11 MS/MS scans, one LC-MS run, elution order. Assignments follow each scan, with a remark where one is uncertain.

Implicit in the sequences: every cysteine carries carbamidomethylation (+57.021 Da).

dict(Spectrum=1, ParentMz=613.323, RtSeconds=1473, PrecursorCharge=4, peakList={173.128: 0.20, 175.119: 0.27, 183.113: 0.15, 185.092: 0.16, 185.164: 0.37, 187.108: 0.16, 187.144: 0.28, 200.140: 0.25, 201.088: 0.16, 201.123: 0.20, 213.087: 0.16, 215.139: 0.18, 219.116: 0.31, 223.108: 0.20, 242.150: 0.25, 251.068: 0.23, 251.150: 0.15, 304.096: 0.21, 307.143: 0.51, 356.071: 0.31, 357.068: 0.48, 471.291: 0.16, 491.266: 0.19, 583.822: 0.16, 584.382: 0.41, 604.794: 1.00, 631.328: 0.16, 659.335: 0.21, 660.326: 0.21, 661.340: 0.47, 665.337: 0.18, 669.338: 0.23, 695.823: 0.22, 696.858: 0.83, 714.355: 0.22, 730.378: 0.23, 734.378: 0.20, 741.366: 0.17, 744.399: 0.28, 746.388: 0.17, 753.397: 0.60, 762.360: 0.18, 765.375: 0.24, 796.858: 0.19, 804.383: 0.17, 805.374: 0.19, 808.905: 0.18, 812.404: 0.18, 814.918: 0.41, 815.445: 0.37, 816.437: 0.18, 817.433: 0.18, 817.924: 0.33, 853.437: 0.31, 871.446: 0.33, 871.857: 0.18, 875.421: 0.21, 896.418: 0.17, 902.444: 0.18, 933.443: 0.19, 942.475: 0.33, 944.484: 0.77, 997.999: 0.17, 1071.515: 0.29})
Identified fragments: 187.14 = internal-TL-CO; 201.09 = internal-AE; 215.14 = internal-TL; 242.15 = internal-LQ; 251.15 = internal-IH; 307.14 = y2; 471.29 = b4; 491.27 = y4; 584.38 = b5; 604.79 = y10^2+; 660.33 = y17^3+; 661.34 = y11^2+; 696.86 = y12^2+; 734.38 = y6; 744.40 = b6; 753.40 = y13^2+; 808.91 = y14-H2O^2+; 815.45 = b7; 817.92 = y14^2+; 853.44 = y15^2+; 871.45 = y7; 933.44 = y16^2+; 942.48 = y8; 944.48 = b8; 1071.52 = y9
Proposed sequence: KLQTLCAEIAIHEAHKDAICK at M+1, 0.99
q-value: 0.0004

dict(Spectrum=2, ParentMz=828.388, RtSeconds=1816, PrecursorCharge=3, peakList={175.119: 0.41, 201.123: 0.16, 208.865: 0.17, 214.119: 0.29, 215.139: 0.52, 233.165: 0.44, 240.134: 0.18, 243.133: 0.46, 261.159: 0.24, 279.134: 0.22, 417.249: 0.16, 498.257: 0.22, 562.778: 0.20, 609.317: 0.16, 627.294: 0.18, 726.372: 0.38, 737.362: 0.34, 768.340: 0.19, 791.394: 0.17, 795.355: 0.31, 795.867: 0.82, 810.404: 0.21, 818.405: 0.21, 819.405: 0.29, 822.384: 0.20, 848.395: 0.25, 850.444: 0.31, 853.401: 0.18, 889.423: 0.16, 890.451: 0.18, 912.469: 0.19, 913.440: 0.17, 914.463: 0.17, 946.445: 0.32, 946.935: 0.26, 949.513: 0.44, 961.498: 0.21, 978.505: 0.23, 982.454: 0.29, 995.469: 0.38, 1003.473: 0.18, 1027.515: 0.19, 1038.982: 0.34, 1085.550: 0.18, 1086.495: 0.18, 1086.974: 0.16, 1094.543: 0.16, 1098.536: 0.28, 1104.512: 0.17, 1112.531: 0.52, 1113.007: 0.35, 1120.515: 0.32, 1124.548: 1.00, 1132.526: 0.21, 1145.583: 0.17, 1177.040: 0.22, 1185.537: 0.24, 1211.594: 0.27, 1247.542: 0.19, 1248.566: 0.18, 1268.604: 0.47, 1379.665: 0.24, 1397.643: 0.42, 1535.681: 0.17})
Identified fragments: 175.12 = y1; 240.13 = b2-H2O; 417.25 = y3; 609.32 = y10^2+; 853.40 = y15^2+; 946.45 = y17^2+; 1038.98 = y19^2+; 1112.53 = y20^2+; 1177.04 = y21^2+; 1247.54 = b12-NH3
Proposed sequence: KEFNAADTASNDAEREISDLER at M+2, 0.90
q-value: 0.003

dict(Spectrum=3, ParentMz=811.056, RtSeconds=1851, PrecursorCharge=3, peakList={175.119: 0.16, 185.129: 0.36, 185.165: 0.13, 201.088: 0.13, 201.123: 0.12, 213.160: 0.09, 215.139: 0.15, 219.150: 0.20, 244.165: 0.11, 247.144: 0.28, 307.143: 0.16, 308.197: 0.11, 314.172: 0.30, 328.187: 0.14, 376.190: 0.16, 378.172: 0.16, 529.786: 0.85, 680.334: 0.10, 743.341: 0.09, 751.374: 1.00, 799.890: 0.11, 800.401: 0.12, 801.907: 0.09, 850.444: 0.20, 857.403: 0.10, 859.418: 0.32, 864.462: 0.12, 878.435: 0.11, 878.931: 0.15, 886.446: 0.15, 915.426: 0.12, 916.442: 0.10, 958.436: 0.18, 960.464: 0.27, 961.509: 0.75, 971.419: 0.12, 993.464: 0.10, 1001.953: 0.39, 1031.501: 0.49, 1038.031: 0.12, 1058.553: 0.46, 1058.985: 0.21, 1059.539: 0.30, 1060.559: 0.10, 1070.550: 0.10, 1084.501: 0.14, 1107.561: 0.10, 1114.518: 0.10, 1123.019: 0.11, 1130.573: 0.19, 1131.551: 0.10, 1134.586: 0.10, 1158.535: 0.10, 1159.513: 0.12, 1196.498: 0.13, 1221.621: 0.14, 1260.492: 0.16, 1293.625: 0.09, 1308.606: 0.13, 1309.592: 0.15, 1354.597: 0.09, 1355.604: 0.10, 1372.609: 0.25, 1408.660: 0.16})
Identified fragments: 175.12 = y1; 308.20 = internal-PPL; 376.19 = y7^2+; 529.79 = y10^2+; 751.37 = y7; 864.46 = y8; 961.51 = y9; 971.42 = b8; 1058.55 = y10; 1084.50 = b9; 1308.61 = b12-CH4SO; 1354.60 = b12-H2O; 1355.60 = b12-H2O iso1; 1372.61 = b12
Proposed sequence: LM[Oxidation]DDLHTELSSNPPLPGSYTAR at M+1, 0.90

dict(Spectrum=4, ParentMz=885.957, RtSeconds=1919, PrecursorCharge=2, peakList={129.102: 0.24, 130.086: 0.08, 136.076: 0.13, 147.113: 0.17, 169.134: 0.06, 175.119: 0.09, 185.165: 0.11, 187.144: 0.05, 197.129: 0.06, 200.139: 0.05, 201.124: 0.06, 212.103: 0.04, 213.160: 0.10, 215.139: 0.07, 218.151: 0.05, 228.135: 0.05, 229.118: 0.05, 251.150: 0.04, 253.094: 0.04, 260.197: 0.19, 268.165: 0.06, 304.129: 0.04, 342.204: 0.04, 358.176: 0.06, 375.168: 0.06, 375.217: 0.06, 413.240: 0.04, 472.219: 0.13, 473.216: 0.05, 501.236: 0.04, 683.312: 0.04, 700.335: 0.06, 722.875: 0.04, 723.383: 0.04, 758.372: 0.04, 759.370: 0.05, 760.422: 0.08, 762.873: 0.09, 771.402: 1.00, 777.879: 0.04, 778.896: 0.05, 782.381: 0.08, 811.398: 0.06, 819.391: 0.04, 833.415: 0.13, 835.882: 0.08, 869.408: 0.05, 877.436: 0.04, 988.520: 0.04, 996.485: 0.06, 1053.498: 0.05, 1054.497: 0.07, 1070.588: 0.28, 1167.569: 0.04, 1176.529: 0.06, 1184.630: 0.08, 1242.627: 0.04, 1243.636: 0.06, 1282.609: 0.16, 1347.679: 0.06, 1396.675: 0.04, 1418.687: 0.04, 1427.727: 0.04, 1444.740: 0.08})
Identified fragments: 129.10 = y1-H2O; 130.09 = y1-NH3; 136.08 = Y immonium; 147.11 = y1; 201.12 = a2; 212.10 = internal-NP; 229.12 = b2; 260.20 = y2; 342.20 = internal-LDL; 358.18 = internal-PPY; 375.17 = internal-PYN; 375.22 = y3; 472.22 = internal-PPYN; 683.31 = b6-NH3; 700.34 = b6; 722.88 = y13^2+; 760.42 = y7; 771.40 = y14^2+; 1070.59 = y10; 1184.63 = y11; 1282.61 = b12; 1347.68 = y12; 1427.73 = y13-NH3; 1444.74 = y13
Proposed sequence: IDPPYNPNVSGQLDLK at M+1, 0.99
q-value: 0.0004

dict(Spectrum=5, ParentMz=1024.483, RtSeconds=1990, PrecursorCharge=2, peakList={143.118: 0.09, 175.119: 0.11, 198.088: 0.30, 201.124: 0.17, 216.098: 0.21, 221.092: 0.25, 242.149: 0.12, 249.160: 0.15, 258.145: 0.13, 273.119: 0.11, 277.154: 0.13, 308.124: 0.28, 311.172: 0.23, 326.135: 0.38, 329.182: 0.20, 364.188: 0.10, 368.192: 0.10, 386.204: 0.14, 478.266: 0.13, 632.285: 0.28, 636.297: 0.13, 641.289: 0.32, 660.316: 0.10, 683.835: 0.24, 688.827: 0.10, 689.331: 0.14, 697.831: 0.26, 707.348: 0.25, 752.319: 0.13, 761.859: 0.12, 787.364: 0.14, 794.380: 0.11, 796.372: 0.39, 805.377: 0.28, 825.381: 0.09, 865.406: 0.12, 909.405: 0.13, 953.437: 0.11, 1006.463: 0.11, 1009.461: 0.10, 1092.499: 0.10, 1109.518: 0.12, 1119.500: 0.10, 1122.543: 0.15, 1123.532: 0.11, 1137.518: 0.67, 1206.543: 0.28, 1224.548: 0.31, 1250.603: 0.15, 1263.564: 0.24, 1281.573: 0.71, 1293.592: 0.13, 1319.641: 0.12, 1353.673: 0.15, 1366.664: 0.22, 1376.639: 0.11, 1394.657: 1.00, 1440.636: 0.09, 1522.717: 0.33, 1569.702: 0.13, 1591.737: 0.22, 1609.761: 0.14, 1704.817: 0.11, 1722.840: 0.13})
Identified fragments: 478.27 = b4; 1092.50 = y9; 1206.54 = y10; 1293.59 = y11; 1440.64 = y12; 1569.70 = y13
Proposed sequence: SYKVEFSNDGSTFQFYK at M+1, 0.65 / other, 0.35

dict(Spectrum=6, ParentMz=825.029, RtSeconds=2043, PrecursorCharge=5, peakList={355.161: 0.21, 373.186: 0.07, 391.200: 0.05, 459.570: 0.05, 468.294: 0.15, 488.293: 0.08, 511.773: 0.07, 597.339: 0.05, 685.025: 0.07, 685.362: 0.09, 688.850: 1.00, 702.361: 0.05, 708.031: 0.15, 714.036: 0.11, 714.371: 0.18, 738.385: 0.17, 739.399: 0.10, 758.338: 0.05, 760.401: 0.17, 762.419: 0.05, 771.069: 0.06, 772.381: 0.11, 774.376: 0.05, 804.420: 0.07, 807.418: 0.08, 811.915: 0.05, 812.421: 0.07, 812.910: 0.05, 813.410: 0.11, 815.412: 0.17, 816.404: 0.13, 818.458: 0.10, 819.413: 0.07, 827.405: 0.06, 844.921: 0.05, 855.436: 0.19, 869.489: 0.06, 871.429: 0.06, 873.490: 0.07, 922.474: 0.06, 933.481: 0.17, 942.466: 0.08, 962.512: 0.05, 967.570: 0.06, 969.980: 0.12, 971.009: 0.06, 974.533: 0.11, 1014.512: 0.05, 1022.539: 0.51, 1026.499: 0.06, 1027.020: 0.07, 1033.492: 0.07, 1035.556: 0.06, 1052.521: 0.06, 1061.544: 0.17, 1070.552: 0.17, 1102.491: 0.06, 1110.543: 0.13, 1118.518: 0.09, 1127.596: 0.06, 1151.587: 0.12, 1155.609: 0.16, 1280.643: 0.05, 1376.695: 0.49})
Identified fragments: 355.16 = internal-PQE; 391.20 = internal-GVSF; 459.57 = y12^3+; 511.77 = y9^2+; 685.03 = b18^3+; 685.36 = b18^3+ iso1; 688.85 = y12^2+; 714.04 = b19^3+; 714.37 = b19^3+ iso1; 738.39 = y13^2+; 811.92 = y14^2+; 812.42 = y14^2+ iso1; 818.46 = b14^2+; 855.44 = y15^2+; 933.48 = y17^2+; 942.47 = b8; 1022.54 = y9; 1061.54 = b19-H2O^2+; 1070.55 = b19^2+; 1151.59 = y10; 1155.61 = b21^2+; 1376.70 = y12
Proposed sequence: RPNSTKEEPLKLEITSDNSLGVSFVPQEPGEHQISVR at M+3, 0.90
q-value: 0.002

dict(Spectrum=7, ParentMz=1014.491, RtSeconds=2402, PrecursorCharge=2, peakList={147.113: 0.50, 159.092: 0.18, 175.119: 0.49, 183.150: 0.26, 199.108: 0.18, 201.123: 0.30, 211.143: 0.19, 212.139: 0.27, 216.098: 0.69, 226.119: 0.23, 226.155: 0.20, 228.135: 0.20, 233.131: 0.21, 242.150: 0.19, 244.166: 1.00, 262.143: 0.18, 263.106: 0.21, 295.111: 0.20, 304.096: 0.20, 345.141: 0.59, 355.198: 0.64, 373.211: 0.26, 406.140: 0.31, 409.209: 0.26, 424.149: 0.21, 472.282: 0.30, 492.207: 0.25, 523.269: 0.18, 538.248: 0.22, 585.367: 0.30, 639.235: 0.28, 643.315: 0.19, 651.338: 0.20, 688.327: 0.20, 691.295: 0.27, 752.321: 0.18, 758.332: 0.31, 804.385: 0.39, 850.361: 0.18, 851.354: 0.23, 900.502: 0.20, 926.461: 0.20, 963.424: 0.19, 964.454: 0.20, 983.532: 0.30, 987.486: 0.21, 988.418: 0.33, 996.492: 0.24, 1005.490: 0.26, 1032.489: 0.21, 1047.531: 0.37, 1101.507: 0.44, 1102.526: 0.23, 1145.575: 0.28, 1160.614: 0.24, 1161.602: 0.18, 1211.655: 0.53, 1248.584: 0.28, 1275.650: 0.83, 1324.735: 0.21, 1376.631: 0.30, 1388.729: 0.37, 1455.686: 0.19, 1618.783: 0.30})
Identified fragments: 147.11 = y1; 262.14 = y2; 409.21 = y3; 538.25 = y4; 643.32 = b5; 651.34 = y5; 758.33 = b6; 926.46 = y7; 988.42 = b8; 1005.49 = precursor-NH3^2+; 1101.51 = b9; 1248.58 = b10; 1376.63 = b11; 1618.78 = b13
Proposed sequence: RDELEDTEIFQLEFDK at M+1, 0.99
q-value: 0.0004

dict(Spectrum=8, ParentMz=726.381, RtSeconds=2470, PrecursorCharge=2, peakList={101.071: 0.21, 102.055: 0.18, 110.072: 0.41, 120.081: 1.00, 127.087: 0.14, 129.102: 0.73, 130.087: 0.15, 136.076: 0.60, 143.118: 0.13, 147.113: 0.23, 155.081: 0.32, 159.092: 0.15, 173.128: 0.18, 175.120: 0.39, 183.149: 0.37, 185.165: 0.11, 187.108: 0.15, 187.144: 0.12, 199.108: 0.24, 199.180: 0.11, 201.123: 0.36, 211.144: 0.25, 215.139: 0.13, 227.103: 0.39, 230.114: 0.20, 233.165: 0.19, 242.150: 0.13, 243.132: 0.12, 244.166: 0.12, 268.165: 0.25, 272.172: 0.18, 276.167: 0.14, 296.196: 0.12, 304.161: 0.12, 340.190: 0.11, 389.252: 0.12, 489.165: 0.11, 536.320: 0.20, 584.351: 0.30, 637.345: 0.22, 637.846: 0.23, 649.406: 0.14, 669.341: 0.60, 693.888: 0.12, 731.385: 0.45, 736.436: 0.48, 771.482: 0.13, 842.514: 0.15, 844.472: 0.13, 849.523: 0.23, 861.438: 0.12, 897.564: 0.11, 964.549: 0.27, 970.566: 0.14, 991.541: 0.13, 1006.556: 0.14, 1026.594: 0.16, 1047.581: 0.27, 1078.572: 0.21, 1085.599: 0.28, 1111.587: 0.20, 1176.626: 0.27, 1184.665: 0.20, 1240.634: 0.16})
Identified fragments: 102.06 = E immonium; 120.08 = F immonium; 175.12 = y1; 183.15 = a2; 211.14 = b2; 276.17 = y2; 340.19 = b3; 389.25 = y3; 489.17 = internal-PEM[Oxidation]D; 536.32 = y4; 637.35 = y11-CH4SO^2+; 637.85 = y11-CH4SO^2+ iso1; 649.41 = y5; 669.34 = y11^2+; 693.89 = precursor-CH4SO^2+; 736.44 = y6; 849.52 = y7; 964.55 = y8; 1047.58 = y9-CH4SO; 1111.59 = y9; 1176.63 = y10-CH4SO; 1240.63 = y10
Proposed sequence: LPEM[Oxidation]DLSLFITR at M+1, 0.99
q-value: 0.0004

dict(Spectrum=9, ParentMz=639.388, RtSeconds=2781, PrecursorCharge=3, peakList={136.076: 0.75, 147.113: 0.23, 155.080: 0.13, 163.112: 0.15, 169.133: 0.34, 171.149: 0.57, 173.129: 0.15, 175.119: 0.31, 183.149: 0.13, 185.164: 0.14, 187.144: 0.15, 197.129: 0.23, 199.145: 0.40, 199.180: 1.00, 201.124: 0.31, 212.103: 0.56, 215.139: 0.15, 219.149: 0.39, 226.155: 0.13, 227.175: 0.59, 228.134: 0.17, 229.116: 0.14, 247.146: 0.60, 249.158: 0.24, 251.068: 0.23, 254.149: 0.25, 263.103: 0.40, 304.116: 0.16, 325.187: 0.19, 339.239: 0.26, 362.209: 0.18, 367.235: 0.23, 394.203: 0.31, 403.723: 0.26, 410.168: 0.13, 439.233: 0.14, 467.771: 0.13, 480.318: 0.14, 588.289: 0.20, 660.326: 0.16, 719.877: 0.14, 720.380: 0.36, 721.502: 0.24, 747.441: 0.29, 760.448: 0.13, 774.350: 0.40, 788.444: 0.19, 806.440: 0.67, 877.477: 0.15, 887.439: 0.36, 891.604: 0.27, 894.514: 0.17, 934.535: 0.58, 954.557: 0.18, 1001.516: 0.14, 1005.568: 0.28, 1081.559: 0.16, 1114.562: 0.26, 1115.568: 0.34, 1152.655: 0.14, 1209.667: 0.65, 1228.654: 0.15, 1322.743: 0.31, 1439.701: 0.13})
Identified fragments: 147.11 = y1; 199.18 = a2; 227.18 = b2; 254.15 = internal-GPV; 362.21 = internal-LTF; 367.24 = internal-LGPV; 467.77 = y8^2+; 788.44 = y15^2+; 934.54 = y8; 1005.57 = y9; 1209.67 = y11; 1322.74 = y12
Proposed sequence: LLLGPVLGFAPNSLTFKK at M+1, 0.90
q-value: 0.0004

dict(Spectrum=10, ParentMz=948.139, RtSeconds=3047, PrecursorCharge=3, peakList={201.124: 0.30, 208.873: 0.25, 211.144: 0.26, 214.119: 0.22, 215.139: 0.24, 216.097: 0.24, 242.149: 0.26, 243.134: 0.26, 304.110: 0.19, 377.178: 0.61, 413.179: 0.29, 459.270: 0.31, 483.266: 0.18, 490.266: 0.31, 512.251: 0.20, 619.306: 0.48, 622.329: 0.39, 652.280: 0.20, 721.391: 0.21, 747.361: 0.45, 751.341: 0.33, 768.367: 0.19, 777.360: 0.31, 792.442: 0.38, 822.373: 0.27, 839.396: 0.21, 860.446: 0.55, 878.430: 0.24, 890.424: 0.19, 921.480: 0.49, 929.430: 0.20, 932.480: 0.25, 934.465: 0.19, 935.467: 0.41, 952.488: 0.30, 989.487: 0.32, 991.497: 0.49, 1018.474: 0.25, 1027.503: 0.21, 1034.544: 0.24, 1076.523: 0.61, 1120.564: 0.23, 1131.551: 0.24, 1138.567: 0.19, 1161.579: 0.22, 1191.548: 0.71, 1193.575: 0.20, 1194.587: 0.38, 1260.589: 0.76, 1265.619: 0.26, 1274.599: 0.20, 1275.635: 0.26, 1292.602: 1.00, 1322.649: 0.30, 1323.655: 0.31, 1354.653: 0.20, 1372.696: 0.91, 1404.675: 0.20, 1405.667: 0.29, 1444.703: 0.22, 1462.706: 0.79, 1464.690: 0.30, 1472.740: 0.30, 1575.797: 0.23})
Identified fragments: 201.12 = internal-IS; 214.12 = b2; 215.14 = internal-LT; 242.15 = internal-QL; 243.13 = internal-EL; 377.18 = y3; 490.27 = y4; 619.31 = y5; 652.28 = b6-NH3; 747.36 = y6; 751.34 = b7-NH3; 768.37 = b7; 822.37 = b8-NH3; 839.40 = b8; 860.45 = y7; 934.47 = b9-H2O; 935.47 = b9-NH3; 952.49 = b9; 989.49 = y8; 991.50 = b10-H2O; 1076.52 = y9; 1191.55 = y10; 1265.62 = b12; 1274.60 = y11-H2O; 1292.60 = y11; 1405.67 = y12; 1444.70 = y13-H2O; 1462.71 = y13; 1575.80 = y14
Proposed sequence: NVGPDWVALGQQLGLTDSELQEISDR at M+2, 0.90
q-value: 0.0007

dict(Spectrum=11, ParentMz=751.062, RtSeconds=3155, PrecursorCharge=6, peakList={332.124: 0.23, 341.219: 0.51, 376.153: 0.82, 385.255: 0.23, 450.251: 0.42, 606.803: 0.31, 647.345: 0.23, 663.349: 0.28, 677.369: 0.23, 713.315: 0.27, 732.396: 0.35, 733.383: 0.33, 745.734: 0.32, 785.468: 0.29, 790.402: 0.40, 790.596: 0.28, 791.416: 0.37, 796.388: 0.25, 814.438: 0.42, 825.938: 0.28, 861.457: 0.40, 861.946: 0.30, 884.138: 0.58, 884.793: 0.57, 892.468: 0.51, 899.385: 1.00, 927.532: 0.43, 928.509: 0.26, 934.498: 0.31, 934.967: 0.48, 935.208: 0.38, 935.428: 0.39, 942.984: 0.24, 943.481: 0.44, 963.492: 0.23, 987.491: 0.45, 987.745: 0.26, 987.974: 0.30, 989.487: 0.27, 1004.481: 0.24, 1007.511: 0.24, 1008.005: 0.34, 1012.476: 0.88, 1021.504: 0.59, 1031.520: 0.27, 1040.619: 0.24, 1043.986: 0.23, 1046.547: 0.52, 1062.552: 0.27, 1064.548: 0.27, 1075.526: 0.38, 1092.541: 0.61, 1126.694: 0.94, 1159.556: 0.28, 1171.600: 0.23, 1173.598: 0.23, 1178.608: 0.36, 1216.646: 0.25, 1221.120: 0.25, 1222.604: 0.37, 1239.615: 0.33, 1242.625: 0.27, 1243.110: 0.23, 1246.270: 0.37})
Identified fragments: 341.22 = b3; 647.35 = y11^2+; 791.42 = b21^3+; 825.94 = y14^2+; 861.46 = y15^2+; 942.98 = y16^2+; 943.48 = y16^2+ iso1; 1007.51 = y17^2+; 1008.01 = y17^2+ iso1; 1242.63 = y21^2+
Proposed sequence: NILLVPIAFTSDHIETLHELDIEYAEEVAHEVGIENIRR at M+3, 0.60 / other, 0.40

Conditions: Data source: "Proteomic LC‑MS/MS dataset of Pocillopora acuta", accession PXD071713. This sample is of Pocillopora acuta origin. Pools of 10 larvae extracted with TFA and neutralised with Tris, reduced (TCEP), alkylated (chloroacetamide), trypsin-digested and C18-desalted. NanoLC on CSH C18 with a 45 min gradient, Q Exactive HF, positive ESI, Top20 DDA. Sample details: material: whole larvae (pool of 10); time: stage 4 settler. Proteins were subjected to digestion with trypsin. Spectra were acquired by HCD fragmentation; the instrument was Q Exactive HF.